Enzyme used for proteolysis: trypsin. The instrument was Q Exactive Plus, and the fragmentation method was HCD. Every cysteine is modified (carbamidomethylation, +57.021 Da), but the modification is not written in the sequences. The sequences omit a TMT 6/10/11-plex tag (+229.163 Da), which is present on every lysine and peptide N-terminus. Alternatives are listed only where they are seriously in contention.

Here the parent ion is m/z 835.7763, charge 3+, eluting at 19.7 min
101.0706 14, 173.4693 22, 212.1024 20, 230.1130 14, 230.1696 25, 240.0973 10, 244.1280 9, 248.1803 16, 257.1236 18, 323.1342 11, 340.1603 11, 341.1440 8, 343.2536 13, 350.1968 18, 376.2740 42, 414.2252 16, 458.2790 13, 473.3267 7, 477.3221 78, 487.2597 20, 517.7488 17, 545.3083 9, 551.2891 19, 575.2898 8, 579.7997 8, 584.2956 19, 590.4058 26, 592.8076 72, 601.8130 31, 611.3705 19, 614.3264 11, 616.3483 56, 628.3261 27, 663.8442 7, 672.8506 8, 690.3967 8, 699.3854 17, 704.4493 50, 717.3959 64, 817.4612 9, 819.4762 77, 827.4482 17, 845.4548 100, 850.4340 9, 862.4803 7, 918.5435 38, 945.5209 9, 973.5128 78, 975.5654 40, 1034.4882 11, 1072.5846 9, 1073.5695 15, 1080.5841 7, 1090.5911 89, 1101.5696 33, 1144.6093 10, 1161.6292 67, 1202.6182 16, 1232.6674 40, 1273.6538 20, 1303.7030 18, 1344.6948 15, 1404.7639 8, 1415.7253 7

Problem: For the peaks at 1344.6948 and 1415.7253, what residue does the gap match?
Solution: The gap equals 71.0305 and corresponds to alanine (A), which has a residue mass of 71.0371.

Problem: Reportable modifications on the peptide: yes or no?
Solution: Yes (deamidation on N13).

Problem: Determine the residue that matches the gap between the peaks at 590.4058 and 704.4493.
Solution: Taking the difference yields 114.0435, in agreement with asparagine (N), residue mass 114.0429.

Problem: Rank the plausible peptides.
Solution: LDSATQQQTAAAN[+0.9840]GVDNLTK 99%

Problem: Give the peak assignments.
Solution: 845.4548: b6 | 1090.5911: y8 | 477.3221: y2 | 973.5128: b7 | 819.4762: y5 | 1161.6292: y9 | 717.3959: b5 | 616.3483: b4 | 704.4493: y4 | 376.2740: y1 | 1232.6674: y10 | 975.5654: y7 | 918.5435: y6 | 1101.5696: b8 | 590.4058: y3 | 230.1696: whole tag | 1273.6538: b10 | 212.1024: internal-TQ-H2O | 257.1236: internal-QQ | 1303.7030: y11 | 699.3854: b5-H2O | 827.4482: b6-H2O | 1202.6182: b9 | 1073.5695: y8-NH3 | 1344.6948: b11 | 101.0706: immonium Q | 230.1130: internal-TQ | 343.2536: b1 | 458.2790: b2 | 1144.6093: y9-NH3 | 945.5209: a7 | 1072.5846: y8-H2O | 545.3083: b3 | 817.4612: a6 | 244.1280: internal-TAA | 1415.7253: b12

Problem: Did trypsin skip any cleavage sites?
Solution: Zero missed sites.

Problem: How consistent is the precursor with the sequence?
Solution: Calc. m/z 835.7781, error -2.1 ppm.

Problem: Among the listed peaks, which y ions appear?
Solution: y1, y2, y3, y4, y5, y6, y7, y8, y9, y10 and y11.

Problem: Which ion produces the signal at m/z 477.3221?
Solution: The peak at m/z 477.3221 is the ion y2, which here means the last 2 residues (TK), charge 1+.